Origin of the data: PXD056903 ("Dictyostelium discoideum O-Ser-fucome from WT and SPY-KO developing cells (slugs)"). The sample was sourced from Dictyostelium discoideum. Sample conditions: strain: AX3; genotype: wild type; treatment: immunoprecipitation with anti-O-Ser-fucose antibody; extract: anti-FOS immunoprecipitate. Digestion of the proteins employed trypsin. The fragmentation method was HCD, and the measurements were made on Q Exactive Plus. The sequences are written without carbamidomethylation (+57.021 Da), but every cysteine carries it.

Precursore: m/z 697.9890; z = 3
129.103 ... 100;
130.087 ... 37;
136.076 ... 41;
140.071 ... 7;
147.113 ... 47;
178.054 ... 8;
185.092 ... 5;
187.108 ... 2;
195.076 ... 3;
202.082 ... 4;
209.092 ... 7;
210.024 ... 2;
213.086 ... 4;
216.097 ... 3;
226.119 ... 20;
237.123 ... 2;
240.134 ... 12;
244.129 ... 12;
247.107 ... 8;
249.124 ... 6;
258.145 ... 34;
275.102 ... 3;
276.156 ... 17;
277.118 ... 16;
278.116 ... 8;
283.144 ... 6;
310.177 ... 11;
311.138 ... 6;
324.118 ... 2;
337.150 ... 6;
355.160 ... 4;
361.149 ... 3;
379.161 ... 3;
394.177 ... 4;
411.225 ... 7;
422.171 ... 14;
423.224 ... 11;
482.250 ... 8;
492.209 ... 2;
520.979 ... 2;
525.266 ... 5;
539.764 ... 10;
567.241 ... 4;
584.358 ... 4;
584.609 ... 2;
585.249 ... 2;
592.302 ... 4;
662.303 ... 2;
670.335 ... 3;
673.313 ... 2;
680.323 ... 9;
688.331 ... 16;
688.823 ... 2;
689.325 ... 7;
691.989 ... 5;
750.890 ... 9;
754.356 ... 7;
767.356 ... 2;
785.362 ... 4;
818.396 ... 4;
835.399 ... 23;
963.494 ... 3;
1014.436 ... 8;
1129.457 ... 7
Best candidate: [-17.0265]-QTEDKISNDDKFYNTYK [0.99]
PTMs: cyclisation to pyroglutamate on the N-terminus; Calculated monoisotopic mass: 2090.9433 Da; Matched intensity: 66%; Bonds covered: 12 of 16; Protein match: Uncharacterized protein DDB_G0290685 (DDB_G0290685, Q54G14); Location: 232-248; Species: Dictyostelium discoideum
Fragment annotation: 147.113 y1 | 310.177 y2 | 411.225 y3 | 525.266 y4 | 688.331 y5 | 835.399 y6 | 963.494 y7 | 482.250 y7++ | 539.764 y8++ | 754.356 y12++ | 818.396 y13++ | 213.086 b2 | 585.249 b5 | 785.362 b7 | 1014.436 b9 | 1129.457 b10 | 129.103 y1-H2O | 130.087 y1-NH3 | 195.076 b2-H2O | 324.118 b3-H2O | 567.241 b5-H2O | 680.323 b6-H2O | 767.356 b7-H2O | 185.092 a2 | 691.989 precursor-H2O+++ | 202.082 int(SN) | 216.097 int(NT) | 244.129 int(DK) | 278.116 int(YN) | 283.144 int(FY-CO) | 311.138 int(FY) | 361.149 int(YNT-H2O) | 379.161 int(YNT) | 136.076 imm(Y)